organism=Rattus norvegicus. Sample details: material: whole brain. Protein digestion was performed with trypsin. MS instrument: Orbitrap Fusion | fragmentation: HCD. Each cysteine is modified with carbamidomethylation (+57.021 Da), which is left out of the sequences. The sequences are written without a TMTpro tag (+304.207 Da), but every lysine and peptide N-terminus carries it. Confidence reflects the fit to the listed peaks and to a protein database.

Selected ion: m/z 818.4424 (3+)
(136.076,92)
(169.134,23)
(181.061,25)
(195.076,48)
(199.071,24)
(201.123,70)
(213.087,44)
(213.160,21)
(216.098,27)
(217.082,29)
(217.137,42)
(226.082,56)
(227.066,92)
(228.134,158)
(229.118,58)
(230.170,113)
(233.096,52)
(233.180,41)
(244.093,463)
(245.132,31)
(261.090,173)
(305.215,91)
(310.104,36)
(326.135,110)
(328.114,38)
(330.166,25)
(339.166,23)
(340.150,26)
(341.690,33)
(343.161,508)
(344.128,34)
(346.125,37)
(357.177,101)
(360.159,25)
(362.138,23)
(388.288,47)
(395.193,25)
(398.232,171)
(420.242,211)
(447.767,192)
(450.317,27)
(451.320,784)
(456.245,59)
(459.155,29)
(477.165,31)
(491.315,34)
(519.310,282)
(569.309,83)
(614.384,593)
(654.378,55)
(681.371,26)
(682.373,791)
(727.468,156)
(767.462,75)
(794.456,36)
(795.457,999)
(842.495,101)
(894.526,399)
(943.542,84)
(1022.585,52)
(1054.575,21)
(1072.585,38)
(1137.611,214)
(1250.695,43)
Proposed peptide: DVYIVQDLMETDLYK
Conf.: 0.99
Modified residues: only the fixed ones; Chemical formula: C99[13C]14H179N19[15N]4O34S; Error: -0.1 ppm; Share of listed intensity explained: 85%; Neutral mass: 2452.305 Da
Ions assigned:
136.076  Imm-Y
199.071  int TD-H2O
201.123  int DL-CO
213.160  int IV
216.098  int QD-CO
217.082  int TD
217.137  int LM-CO
228.134  int VQ
229.118  int DL
233.096  int ME-CO
244.093  int QD
245.132  int LM
261.090  int ME
305.215  tag ion
328.114  int ETD-H2O
330.166  int TDL
343.161  int VQD
344.128  int MET-H2O
346.125  int ETD
357.177  int QDL
360.159  int DLM
362.138  int MET
420.242  b1
451.320  y1
456.245  int IVQD
477.165  int METD
491.315  a2
519.310  b2
614.384  y2
654.378  a3
682.373  b3
727.468  y3
767.462  a4
795.457  b4
842.495  y4
894.526  b5
943.542  y5
1022.585  b6
1054.575  y6-H2O
1072.585  y6
1137.611  b7
1250.695  b8